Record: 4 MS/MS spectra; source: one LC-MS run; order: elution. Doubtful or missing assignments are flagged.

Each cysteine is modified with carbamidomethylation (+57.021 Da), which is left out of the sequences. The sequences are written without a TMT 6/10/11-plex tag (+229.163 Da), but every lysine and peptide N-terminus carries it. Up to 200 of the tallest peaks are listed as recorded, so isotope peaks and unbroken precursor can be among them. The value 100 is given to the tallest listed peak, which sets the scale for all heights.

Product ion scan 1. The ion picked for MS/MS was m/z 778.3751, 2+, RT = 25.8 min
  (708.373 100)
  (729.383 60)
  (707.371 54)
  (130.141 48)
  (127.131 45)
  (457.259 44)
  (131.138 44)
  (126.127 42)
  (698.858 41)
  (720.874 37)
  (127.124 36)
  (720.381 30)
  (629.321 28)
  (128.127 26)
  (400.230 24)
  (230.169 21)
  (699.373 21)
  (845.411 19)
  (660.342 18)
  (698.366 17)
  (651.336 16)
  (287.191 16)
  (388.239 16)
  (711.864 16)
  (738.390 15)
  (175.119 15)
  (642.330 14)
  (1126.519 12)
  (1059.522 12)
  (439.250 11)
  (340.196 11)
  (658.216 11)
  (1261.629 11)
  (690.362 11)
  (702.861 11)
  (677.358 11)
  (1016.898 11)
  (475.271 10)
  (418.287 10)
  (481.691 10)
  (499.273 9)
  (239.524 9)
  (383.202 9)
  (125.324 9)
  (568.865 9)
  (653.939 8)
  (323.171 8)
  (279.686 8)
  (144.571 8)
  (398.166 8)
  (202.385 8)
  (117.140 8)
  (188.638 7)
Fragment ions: y1+ +R = 175.12 | y3+ +PQ = 400.23 | b1+ +G = 287.19 | b2+ +T = 388.24 | b3+ +S = 475.27 | y3-NH3+ = 383.20 | b3-H2O+ = 457.26 | b11-H3PO4++ = 642.33 | precursor-H3PO4++ = 729.38 | intact tag = 230.17 | tag reporter = 126.13 | tag reporter = 127.12 | tag reporter = 127.13 | tag reporter = 128.13 | tag reporter = 130.14 | tag reporter = 131.14
Matches:
* GTSPS(+79.97)SSSRPQR	25%
* GTSPSSSS(+79.97)RPQR	25%
* GTSPSSS(+79.97)SRPQR	20%
* GTSPSS(+79.97)SSRPQR	20%
* other	10%
The peaks do not settle the modification site.

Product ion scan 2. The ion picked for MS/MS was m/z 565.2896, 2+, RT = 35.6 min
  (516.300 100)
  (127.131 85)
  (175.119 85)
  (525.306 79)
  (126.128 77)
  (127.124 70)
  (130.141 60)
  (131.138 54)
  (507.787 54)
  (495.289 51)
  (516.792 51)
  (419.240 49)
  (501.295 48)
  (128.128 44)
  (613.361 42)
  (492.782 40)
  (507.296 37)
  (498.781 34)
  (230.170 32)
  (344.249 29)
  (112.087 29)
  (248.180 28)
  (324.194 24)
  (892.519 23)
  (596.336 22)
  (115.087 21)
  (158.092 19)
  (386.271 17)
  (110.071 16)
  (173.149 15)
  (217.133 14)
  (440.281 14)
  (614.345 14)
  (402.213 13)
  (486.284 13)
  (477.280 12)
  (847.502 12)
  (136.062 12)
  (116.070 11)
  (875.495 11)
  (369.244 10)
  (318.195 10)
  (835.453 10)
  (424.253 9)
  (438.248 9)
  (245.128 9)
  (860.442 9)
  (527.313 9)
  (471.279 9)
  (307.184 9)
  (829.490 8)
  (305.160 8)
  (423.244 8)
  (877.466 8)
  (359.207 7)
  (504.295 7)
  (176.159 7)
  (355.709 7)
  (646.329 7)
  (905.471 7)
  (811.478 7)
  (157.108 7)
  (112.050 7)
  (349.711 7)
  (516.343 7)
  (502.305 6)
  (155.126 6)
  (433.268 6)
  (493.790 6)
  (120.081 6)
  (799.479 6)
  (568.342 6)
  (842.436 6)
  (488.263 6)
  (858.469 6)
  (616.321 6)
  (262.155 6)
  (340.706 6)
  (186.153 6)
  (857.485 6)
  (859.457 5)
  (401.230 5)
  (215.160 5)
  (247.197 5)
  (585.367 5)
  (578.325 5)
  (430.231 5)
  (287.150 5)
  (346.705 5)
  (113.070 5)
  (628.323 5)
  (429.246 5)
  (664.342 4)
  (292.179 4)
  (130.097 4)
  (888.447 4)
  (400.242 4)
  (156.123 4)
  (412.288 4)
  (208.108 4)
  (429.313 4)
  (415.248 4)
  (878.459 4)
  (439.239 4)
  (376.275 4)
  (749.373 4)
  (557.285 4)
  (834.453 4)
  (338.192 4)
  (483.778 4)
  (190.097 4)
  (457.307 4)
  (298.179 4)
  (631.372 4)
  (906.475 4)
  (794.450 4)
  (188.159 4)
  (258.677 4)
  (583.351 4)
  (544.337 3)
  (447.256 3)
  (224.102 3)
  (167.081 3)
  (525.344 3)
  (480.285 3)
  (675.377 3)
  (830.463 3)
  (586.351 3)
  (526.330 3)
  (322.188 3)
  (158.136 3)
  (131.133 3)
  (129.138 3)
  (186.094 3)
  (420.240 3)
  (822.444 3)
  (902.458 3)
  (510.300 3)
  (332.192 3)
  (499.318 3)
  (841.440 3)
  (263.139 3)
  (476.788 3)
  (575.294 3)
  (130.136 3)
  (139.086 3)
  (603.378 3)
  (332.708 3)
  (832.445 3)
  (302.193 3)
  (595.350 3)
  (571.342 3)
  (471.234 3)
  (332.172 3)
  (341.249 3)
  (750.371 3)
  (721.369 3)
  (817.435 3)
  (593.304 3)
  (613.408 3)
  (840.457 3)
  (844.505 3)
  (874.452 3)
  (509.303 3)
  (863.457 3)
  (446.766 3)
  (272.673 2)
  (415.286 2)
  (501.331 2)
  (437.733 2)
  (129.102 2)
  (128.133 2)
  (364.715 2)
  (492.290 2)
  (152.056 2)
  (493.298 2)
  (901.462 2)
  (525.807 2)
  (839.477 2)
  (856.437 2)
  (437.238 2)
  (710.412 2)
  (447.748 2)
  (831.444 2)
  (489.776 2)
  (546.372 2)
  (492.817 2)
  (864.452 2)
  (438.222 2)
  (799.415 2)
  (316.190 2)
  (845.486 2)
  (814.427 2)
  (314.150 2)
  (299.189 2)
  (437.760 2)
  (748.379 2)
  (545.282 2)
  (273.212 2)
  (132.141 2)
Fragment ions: y1+ +R = 175.12 | y2+ +F = 322.19 | y3+ +P = 419.24 | b1+ +R = 386.27 | b2+ +A = 457.31 | b3+ +S = 544.34 | y1-H2O+ = 157.11 | y1-NH3+ = 158.09 | y2-NH3+ = 305.16 | y3-H2O+ = 401.23 | y3-NH3+ = 402.21 | y4-H3PO4+ = 488.26 | y5-H3PO4+ = 575.29 | y6-H3PO4+ = 646.33 | b2-NH3+ = 440.28 | b3-H2O+ = 526.33 | b3-NH3+ = 527.31 | b4-H3PO4+ = 613.36 | b4-H3PO4++ = 307.18 | b5-H3PO4+ = 710.41 | b5-H3PO4++ = 355.71 | b6-H3PO4+ = 857.49 | b6-H3PO4++ = 429.25 | a2+ = 429.31 | a3+ = 516.34 | precursor-H3PO4++ = 516.30 | immonium R-NH3 = 112.09 | immonium F = 120.08 | intact tag = 230.17 | tag reporter = 126.13 | tag reporter = 127.12 | tag reporter = 127.13 | tag reporter = 128.13 | tag reporter = 128.13 | tag reporter = 129.14 | tag reporter = 130.14 | tag reporter = 130.14 | tag reporter = 131.13 | tag reporter = 131.14 | tag reporter isotope = 132.14 | y3+ isotope = 420.24
Matches:
* RASS(+79.97)PFR	99%
Modifications: phosphorylation on S4

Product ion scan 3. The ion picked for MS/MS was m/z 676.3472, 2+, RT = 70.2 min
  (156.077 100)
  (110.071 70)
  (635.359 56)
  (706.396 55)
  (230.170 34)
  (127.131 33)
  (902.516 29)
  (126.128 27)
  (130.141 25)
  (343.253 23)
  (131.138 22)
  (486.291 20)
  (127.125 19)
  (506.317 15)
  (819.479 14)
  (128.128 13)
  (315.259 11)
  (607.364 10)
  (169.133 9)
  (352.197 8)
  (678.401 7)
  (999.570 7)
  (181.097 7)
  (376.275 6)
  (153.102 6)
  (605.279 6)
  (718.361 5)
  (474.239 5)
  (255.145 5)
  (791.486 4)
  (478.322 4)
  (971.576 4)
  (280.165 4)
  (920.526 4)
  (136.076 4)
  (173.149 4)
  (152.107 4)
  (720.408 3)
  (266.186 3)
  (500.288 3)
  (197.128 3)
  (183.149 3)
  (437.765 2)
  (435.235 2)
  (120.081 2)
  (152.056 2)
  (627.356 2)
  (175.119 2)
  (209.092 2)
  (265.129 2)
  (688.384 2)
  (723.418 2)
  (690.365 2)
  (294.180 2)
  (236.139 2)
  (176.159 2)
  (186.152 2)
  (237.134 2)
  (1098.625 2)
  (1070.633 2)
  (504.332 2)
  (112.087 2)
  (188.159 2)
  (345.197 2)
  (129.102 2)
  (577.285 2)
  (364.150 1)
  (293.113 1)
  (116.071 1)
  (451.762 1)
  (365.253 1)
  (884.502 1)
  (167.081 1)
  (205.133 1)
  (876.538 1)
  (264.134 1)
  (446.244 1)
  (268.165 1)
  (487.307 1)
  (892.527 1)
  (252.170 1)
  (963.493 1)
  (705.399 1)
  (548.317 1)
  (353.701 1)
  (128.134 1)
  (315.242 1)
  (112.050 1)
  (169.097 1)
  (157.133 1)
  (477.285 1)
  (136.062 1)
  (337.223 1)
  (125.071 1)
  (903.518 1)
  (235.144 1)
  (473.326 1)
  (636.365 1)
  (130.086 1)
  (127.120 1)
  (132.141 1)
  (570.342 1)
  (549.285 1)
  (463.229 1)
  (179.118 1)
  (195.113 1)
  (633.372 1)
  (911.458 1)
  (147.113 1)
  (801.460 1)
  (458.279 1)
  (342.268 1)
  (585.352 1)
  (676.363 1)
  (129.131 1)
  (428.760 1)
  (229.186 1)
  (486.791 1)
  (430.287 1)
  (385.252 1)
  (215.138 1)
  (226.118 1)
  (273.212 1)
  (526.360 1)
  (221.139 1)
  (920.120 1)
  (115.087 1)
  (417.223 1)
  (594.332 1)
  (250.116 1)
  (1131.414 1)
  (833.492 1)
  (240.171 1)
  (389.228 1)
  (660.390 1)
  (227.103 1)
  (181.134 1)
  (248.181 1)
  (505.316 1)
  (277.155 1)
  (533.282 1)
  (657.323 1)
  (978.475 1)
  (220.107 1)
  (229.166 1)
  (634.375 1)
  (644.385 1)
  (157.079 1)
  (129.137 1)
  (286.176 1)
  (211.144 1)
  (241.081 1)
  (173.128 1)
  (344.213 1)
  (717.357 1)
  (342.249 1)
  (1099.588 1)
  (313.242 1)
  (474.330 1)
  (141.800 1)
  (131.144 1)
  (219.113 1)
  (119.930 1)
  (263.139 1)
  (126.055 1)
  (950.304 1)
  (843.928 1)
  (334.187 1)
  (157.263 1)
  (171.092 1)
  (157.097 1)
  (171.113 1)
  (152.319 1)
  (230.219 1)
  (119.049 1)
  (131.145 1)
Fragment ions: y1+ +H = 156.08 | y2+ +V = 255.15 | y3+ +P = 352.20 | b1+ +L = 343.25 | b2+ +Y = 506.32 | b3+ +E = 635.36 | b4+ +A = 706.40 | b5+ +L = 819.48 | y2-H2O+ = 237.13 | y3-H2O+ = 334.19 | y4-H3PO4+ = 435.24 | y5-H3PO4+ = 548.32 | y8-H3PO4+ = 911.46 | b4-H2O+ = 688.38 | b6-H3PO4+ = 902.52 | b7-H3PO4+ = 999.57 | a1+ = 315.26 | a2+ = 478.32 | a3+ = 607.36 | a4+ = 678.40 | a5+ = 791.49 | precursor-H3PO4++ = 627.36 | int PV-CO = 169.13 | int PV = 197.13 | int YE = 293.11 | int YEA = 364.15 | immonium H = 110.07 | immonium Y = 136.08 | intact tag = 230.17 | tag reporter = 126.13 | tag reporter = 127.12 | tag reporter = 127.13 | tag reporter = 127.13 | tag reporter = 128.13 | tag reporter = 128.13 | tag reporter = 129.13 | tag reporter = 129.14 | tag reporter = 130.14 | tag reporter = 131.14 | tag reporter = 131.14 | tag reporter = 131.15 | tag reporter isotope = 132.14 | y1+ isotope = 157.08 | b3+ isotope = 636.37 | b6-H3PO4+ isotope = 903.52
Matches:
* LYEALT(+79.97)PVH	99%
Modifications: phosphorylation on T6

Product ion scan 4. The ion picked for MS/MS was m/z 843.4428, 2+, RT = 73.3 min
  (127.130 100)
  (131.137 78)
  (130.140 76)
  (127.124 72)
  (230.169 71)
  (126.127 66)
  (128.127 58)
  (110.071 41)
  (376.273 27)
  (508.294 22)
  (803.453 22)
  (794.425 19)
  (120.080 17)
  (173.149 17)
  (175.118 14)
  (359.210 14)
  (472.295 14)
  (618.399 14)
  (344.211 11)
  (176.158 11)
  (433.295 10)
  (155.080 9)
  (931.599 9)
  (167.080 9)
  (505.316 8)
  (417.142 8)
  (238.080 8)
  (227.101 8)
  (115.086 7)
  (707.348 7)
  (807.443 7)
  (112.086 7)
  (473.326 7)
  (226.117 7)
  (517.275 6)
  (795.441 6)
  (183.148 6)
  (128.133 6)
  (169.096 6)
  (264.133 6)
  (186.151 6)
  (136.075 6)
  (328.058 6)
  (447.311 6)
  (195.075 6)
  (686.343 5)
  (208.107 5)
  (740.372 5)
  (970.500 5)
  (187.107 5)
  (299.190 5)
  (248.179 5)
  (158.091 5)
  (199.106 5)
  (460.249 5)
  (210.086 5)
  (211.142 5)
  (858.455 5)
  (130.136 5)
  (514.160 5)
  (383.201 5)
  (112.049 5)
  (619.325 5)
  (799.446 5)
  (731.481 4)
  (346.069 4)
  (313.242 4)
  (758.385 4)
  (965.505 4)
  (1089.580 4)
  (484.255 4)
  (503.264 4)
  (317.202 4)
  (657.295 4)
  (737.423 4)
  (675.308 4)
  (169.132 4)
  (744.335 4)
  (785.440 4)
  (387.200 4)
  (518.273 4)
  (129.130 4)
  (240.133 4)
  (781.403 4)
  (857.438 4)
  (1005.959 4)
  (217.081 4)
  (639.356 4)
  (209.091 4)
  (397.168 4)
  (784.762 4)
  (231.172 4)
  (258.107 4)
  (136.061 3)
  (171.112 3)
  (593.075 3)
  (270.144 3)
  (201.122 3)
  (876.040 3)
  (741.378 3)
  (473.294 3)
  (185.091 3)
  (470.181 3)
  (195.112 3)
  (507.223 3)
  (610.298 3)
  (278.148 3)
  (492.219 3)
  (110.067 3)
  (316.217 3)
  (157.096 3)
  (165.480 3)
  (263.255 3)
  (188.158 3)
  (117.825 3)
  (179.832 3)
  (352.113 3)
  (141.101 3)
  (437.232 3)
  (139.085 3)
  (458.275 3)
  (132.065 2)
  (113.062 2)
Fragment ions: y1+ +K = 376.27 | y2+ +E = 505.32 | y3+ +L = 618.40 | y4+ +I = 731.48 | y6+ +SL = 931.60 | b1+ +S(+79.97) = 397.17 | b4-H3PO4+ = 657.30 | b5-H3PO4+ = 744.34 | b7-H3PO4+ = 970.50 | intact tag = 230.17 | tag reporter = 126.13 | tag reporter = 127.12 | tag reporter = 127.13 | tag reporter = 128.13 | tag reporter = 128.13 | tag reporter = 129.13 | tag reporter = 130.14 | tag reporter = 130.14 | tag reporter = 131.14 | intact tag isotope = 231.17
Matches:
* S(+79.97)NEDSLILEK	85%
* SNEDS(+79.97)LILEK	5%
The peaks do not settle the modification site.
Modifications: phosphorylation on S1

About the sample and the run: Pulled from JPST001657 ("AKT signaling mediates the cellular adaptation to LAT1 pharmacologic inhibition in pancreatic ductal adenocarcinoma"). This sample is of Homo sapiens origin. The study asks how pancreatic cancer cells adapt to pharmacologic inhibition of the amino acid transporter LAT1. MIA PaCa-2 cells were treated with the LAT1 inhibitor JPH203, and a second experiment combined it with the AKT inhibitor MK-2206. Each experiment is one TMT-multiplexed set: the phosphoproteomics set was enriched by IMAC and run as several fractions, and the combination set was run as two runs. enzyme=trypsin. Measurements were performed with Q Exactive as the instrument.